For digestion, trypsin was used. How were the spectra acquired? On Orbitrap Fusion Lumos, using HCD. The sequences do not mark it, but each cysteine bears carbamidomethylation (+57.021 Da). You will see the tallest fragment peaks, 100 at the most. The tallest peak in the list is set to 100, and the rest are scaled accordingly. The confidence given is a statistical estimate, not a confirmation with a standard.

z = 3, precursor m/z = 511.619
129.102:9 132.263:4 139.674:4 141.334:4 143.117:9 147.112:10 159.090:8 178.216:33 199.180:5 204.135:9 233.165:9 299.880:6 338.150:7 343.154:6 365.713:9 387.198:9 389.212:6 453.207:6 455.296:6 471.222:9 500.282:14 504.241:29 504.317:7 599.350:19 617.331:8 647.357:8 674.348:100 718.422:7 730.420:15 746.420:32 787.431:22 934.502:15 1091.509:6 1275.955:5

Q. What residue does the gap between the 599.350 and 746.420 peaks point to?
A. With a residue mass of 147.068, phenylalanine (F) matches the gap of 147.070.

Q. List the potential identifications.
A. SGK[+114.0429]LVFLGLDNAGK
ID confidence: confident

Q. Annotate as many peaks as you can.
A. 129.10 (y1-18) | 147.11 (y1) | 204.14 (y2) | 387.20 (b3) | 389.21 (y4) | 455.30 (internal K[+114.0429]LV) | 500.28 (b4) | 504.24 (y5) | 599.35 (b5) | 617.33 (y6) | 674.35 (y7) | 718.42 (a6) | 746.42 (b6) | 787.43 (y8) | 934.50 (y9)

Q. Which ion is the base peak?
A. Assignment for m/z 674.348: y7, i.e. the last 7 residues (GLDNAGK), charge 1+.

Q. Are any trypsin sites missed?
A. No missed sites.